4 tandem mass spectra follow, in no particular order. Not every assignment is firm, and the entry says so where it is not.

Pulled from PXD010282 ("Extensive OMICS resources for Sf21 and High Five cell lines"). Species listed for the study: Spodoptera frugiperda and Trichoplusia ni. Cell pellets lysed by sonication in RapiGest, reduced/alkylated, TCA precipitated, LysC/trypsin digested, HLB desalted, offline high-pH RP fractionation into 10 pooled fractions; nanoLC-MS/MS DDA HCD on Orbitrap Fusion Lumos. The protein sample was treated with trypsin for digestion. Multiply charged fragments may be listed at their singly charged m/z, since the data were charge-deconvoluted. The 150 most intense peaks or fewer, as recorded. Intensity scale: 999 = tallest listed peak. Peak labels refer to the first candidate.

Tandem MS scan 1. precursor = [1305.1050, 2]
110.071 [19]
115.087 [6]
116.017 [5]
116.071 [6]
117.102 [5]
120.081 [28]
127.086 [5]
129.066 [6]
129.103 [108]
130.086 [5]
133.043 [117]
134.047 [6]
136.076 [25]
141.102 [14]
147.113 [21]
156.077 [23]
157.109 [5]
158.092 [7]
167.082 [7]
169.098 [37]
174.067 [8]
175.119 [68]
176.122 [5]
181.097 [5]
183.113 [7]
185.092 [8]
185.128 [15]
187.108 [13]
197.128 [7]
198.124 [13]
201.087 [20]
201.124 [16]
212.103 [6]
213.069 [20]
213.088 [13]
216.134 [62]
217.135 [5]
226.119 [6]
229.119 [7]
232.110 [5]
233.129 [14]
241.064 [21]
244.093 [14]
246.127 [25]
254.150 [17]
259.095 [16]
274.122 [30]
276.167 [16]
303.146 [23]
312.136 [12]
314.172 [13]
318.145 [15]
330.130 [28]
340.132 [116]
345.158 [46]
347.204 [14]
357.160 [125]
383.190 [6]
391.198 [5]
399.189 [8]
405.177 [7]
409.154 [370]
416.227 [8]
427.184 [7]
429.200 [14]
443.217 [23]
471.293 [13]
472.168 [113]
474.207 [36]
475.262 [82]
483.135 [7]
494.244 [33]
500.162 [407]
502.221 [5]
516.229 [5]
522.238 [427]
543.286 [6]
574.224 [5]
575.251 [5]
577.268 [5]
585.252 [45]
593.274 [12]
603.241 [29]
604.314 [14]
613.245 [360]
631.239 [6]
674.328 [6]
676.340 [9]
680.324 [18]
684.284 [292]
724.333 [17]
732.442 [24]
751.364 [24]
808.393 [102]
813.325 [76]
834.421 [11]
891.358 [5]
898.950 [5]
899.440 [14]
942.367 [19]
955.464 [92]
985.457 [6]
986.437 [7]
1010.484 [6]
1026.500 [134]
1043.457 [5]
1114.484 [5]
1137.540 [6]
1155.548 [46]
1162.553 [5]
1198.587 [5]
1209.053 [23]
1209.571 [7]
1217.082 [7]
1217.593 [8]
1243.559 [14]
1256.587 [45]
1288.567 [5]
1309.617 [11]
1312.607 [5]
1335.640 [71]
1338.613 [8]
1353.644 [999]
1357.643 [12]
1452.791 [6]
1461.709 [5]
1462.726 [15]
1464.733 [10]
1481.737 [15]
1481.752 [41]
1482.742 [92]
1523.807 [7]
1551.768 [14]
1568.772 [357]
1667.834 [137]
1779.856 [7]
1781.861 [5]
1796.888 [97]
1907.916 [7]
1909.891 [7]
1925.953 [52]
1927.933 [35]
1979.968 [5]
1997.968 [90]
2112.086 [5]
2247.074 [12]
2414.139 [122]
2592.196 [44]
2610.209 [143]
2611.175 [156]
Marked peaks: 175.119 (y1 +R), 276.167 (y2 +T), 347.204 (y3 +A), 475.262 (y4 +Q), 751.364 (y6 +FE), 808.393 (y7 +G), 955.464 (y8 +F), 1026.500 (y9 +A), 1155.548 (y10 +E), 1481.737 (y13 +KPT), 1568.772 (y14 +S), 1667.834 (y15 +V), 834.421 (y15 2+), 1796.888 (y16 +E), 898.950 (y16 2+), 241.064 (b2 +C(pyrocam)P), 340.132 (b3 +V), 500.162 (b4 +C(cam)), 613.245 (b5 +L), 684.284 (b6 +A), 813.325 (b7 +E), 942.367 (b8 +E), 157.109 (y1-H2O), 158.092 (y1-NH3), 1137.540 (y10-H2O), 1335.640 (y12-H2O), 1779.856 (y16-NH3), 1907.916 (y17-H2O), 1209.053 (b22-H2O 2+), 116.017 (a1), 213.069 (a2), 312.136 (a3), 472.168 (a4), 585.252 (a5), 169.098 (internal VS-H2O), 185.128 (internal LA), 187.108 (internal VS), 197.128 (internal PV), 198.124 (internal SK-H2O), 201.087 (internal AE), 201.124 (internal EV-CO), 216.134 (internal SK), 229.119 (internal EV), 246.127 (internal C(cam)L-CO), 274.122 (internal C(cam)L), 314.172 (internal LAE), 330.130 (internal AEE), 345.158 (internal C(cam)LA), 357.160 (internal PVC(cam)), 399.189 (internal PTEA), 405.177 (internal FEQ), 429.200 (internal AEEV), 443.217 (internal LAEE), 120.081 (imm F), 133.043 (imm C(cam)), 134.047 (imm C(cam) 13C), 176.122 (y1 13C)
Possible peptides:
1. C(pyrocam)PVC(cam)LAEEVSKPTEAFGFEQATR: 75%

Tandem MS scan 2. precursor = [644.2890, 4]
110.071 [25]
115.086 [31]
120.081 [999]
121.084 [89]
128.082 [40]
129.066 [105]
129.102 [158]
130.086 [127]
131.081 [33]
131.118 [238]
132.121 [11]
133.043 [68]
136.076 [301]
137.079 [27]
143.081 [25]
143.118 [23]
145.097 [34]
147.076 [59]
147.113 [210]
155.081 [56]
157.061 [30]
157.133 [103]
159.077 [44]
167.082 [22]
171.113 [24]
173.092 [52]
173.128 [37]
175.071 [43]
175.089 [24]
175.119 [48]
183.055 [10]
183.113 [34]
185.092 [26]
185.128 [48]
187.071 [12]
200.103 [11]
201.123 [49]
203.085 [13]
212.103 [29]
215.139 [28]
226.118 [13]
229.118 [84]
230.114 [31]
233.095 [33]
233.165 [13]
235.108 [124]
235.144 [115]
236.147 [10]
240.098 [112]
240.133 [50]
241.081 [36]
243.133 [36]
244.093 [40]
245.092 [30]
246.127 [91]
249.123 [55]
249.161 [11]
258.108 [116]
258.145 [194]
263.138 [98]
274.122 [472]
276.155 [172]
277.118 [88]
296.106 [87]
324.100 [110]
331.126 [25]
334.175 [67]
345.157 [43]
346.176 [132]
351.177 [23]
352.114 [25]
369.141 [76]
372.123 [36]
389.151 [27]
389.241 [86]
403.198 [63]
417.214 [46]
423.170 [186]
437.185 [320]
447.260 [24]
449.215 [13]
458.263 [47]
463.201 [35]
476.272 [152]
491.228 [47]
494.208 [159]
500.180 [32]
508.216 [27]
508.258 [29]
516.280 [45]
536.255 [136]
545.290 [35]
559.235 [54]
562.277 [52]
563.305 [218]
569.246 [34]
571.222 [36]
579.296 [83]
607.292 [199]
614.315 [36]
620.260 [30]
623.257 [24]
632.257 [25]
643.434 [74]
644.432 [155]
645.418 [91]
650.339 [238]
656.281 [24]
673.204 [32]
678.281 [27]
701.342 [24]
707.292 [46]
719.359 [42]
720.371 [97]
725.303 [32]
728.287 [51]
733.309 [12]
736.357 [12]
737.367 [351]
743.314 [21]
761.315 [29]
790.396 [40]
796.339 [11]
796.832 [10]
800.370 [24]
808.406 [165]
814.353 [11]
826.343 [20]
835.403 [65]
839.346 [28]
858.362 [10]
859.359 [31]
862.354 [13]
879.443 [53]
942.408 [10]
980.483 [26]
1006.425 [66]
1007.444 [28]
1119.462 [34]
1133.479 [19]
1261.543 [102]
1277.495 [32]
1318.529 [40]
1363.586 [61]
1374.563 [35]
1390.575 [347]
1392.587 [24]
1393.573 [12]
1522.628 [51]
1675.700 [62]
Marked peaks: 147.113 (y1 +K), 276.155 (y2 +E), 389.241 (y3 +L), 476.272 (y4 +S), 563.305 (y5 +S), 650.339 (y6 +S), 737.367 (y7 +S), 808.406 (y8 +A), 879.443 (y9 +A), 980.483 (y10 +T), 274.122 (b2 +LC(cam)), 437.185 (b3 +Y), 536.255 (b4 +V), 607.292 (b5 +A), 720.371 (b6 +L), 859.359 (b7 +D(al)), 1006.425 (b8 +F), 1392.587 (b11 +EQE), 129.102 (y1-H2O), 130.086 (y1-NH3), 258.145 (y2-H2O), 458.263 (y4-H2O), 545.290 (y5-H2O), 719.359 (y7-H2O), 790.396 (y8-H2O), 1374.563 (b11-H2O), 246.127 (a2), 508.258 (a4), 579.296 (a5), 115.086 (internal AA-CO), 131.081 (internal AS-CO), 143.081 (internal AA), 143.118 (internal VA-CO), 145.097 (internal AT-CO), 147.076 (internal SS-CO), 155.081 (internal AT-H2O), 157.061 (internal SS-H2O), 157.133 (internal AL-CO), 159.077 (internal AS), 171.113 (internal VA), 173.092 (internal AT), 173.128 (internal SL-CO), 175.071 (internal SS), 175.089 (internal MA-CO), 183.113 (internal SL-H2O), 185.128 (internal AL), 201.123 (internal SL), 203.085 (internal MA), 212.103 (internal AAS-H2O), 215.139 (internal LE-CO), 230.114 (internal AAS), 235.144 (internal YV-CO), 240.098 (internal EQ-H2O), 243.133 (internal LE), 249.123 (internal FE-CO), 258.108 (internal EQ), 263.138 (internal YV), 277.118 (internal FE), 296.106 (internal C(cam)Y-CO), 324.100 (internal C(cam)Y), 334.175 (internal YVA), 389.151 (internal QEM), 423.170 (internal C(cam)YV), 447.260 (internal YVAL), 494.208 (internal C(cam)YVA), 120.081 (imm F), 133.043 (imm C(cam)), 136.076 (imm Y), 121.084 (imm F 13C), 137.079 (imm Y 13C), 236.147 (internal YV-CO 13C)
Possible peptides:
1. LC(cam)YVALDFEQEMATAASSSSLEK + an aluminium ion in place of three protons (+23.958 Da) (site open): 90%

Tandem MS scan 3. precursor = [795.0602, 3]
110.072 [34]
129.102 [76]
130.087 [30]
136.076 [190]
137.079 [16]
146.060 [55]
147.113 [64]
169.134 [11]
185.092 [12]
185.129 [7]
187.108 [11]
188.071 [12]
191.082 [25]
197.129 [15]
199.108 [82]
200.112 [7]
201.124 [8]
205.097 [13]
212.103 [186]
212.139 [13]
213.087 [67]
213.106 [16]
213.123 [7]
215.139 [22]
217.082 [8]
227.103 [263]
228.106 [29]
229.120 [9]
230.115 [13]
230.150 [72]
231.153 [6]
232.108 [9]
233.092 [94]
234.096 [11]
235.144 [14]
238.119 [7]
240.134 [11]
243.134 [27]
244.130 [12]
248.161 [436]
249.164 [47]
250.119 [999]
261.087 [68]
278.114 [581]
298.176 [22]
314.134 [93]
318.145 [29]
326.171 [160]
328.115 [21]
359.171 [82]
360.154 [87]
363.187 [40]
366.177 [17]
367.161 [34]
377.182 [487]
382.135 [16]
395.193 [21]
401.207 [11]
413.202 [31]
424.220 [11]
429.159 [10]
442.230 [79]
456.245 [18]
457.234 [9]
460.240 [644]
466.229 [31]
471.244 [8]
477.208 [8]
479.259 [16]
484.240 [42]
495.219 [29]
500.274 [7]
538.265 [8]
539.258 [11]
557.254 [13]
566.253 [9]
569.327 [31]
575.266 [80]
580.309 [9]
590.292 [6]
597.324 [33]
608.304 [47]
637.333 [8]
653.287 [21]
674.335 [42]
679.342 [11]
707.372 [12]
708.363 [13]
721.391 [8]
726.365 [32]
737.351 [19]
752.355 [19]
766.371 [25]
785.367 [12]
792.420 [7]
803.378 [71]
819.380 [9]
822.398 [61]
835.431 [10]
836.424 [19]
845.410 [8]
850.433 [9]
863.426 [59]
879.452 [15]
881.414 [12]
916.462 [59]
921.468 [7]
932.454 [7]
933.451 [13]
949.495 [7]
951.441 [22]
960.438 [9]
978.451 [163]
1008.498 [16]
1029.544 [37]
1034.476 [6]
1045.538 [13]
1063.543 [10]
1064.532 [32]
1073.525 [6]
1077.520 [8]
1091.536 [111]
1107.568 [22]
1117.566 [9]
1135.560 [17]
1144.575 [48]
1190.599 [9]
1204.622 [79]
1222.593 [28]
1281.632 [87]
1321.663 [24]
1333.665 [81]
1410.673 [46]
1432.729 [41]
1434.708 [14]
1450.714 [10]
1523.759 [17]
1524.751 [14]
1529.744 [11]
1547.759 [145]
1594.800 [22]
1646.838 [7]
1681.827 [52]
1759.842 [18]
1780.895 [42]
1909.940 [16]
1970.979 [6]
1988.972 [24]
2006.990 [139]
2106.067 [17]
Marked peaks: 147.113 (y1 +K), 248.161 (y2 +T), 363.187 (y3 +D), 460.240 (y4 +P), 575.266 (y5 +D), 674.335 (y6 +V), 803.378 (y7 +E), 916.462 (y8 +I), 1029.544 (y9 +I), 1144.575 (y10 +D), 1281.632 (y11 +H), 1410.673 (y12 +E), 1523.759 (y13 +L), 1594.800 (y14 +A), 1681.827 (y15 +S), 1780.895 (y16 +V), 1909.940 (y17 +E), 2006.990 (y18 +P), 2106.067 (y19 +V), 278.114 (b2 +NY), 377.182 (b3 +V), 129.102 (y1-H2O), 130.087 (y1-NH3), 230.150 (y2-H2O), 442.230 (y4-H2O), 557.254 (y5-H2O), 785.367 (y7-H2O), 1988.972 (y18-H2O), 261.087 (b2-NH3), 359.171 (b3-H2O), 360.154 (b3-NH3), 250.119 (a2), 169.134 (internal VP-CO), 185.092 (internal DP-CO), 185.129 (internal AL), 187.108 (internal VS), 197.129 (internal VP), 199.108 (internal PE-CO), 201.124 (internal EV-CO), 213.087 (internal DP), 215.139 (internal LE-CO), 217.082 (internal DT), 227.103 (internal PE), 229.120 (internal EV), 243.134 (internal LE), 314.134 (internal PDT), 326.171 (internal VPE), 328.115 (internal DPD), 366.177 (internal HDI), 382.135 (internal EHD), 413.202 (internal PEVS), 429.159 (internal DPDT), 471.244 (internal DIIE), 479.259 (internal HDII), 484.240 (internal PEVSA), 495.219 (internal LEHD), 597.324 (internal PEVSAL), 110.072 (imm H), 136.076 (imm Y), 137.079 (imm Y 13C), 200.112 (internal PE-CO 13C), 228.106 (internal PE 13C), 231.153 (y2-H2O 13C), 249.164 (y2 13C), 1524.751 (y13 13C)
Possible peptides:
1. NYVPEVSALEHDIIEVDPDTK: 99%
Calculated monoisotopic mass: 2382.1591 Da; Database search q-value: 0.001; Order not shown by the fragments: N1-Y2

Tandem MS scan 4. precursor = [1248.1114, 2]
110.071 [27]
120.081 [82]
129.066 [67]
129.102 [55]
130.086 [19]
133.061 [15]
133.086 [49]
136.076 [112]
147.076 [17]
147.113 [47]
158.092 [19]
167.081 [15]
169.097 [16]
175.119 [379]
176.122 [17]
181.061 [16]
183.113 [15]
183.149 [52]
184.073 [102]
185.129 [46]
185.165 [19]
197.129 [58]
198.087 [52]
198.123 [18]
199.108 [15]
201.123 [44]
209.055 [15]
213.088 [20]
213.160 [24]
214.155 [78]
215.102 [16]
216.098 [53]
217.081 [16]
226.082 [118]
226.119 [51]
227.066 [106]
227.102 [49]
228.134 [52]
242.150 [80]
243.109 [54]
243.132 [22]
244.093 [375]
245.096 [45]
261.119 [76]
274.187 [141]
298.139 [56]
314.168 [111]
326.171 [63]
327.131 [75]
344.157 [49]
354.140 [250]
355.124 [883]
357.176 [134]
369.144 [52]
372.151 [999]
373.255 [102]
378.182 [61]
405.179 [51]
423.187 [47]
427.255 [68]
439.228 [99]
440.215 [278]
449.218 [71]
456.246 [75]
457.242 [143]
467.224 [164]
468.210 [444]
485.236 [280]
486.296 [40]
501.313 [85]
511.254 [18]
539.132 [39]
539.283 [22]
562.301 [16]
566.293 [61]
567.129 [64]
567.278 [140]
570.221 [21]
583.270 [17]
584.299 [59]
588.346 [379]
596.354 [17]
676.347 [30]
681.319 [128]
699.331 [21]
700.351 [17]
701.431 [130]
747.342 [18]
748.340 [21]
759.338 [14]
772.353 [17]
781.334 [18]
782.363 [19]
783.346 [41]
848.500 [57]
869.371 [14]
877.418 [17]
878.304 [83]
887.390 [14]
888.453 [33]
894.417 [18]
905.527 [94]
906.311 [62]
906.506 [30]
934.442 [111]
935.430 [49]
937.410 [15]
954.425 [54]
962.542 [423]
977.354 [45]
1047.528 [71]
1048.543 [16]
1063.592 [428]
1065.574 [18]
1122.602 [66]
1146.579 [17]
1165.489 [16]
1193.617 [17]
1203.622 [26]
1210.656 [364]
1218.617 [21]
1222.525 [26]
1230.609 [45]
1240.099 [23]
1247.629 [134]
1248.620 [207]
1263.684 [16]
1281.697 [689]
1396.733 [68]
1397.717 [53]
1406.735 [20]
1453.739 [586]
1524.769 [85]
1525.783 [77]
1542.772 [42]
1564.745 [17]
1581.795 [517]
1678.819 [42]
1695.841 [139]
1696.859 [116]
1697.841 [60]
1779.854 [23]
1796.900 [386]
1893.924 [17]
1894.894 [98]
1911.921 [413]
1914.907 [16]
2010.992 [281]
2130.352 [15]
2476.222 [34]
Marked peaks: 175.119 (y1 +R), 274.187 (y2 +V), 373.255 (y3 +V), 501.313 (y4 +Q), 588.346 (y5 +S), 701.431 (y6 +I), 848.500 (y7 +F), 905.527 (y8 +G), 962.542 (y9 +G), 1063.592 (y10 +T), 1210.656 (y11 +F), 1281.697 (y12 +A), 1396.733 (y13 +D), 1453.739 (y14 +G), 1524.769 (y15 +A), 1581.795 (y16 +G), 1695.841 (y17 +N), 1796.900 (y18 +T), 1911.921 (y19 +D), 2010.992 (y20 +V), 244.093 (b2 +QD), 372.151 (b3 +Q), 485.236 (b4 +I), 584.299 (b5 +V), 699.331 (b6 +D), 158.092 (y1-NH3), 1193.617 (y11-NH3), 1263.684 (y12-H2O), 1678.819 (y17-NH3), 1779.854 (y18-NH3), 1893.924 (y19-H2O), 1894.894 (y19-NH3), 226.082 (b2-H2O), 227.066 (b2-NH3), 354.140 (b3-H2O), 355.124 (b3-NH3), 467.224 (b4-H2O), 468.210 (b4-NH3), 566.293 (b5-H2O), 567.278 (b5-NH3), 681.319 (b6-H2O), 782.363 (b7-H2O), 783.346 (b7-NH3), 954.425 (b9-NH3), 216.098 (a2), 344.157 (a3), 457.242 (a4), 129.066 (internal GA), 183.113 (internal IS-H2O), 185.165 (internal IV-CO), 201.123 (internal IS), 213.160 (internal IV), 214.155 (internal QI-CO), 215.102 (internal VD), 217.081 (internal DT), 228.134 (internal QV), 242.150 (internal QI), 243.109 (internal NGA), 357.176 (internal DQI), 456.246 (internal DQIV), 120.081 (imm F), 176.122 (y1 13C), 245.096 (b2 13C), 1525.783 (y15 13C), 1696.859 (y17 13C)
Possible peptides:
1. QDQIVDTNGAGDAFTGGFISQVVR: 75%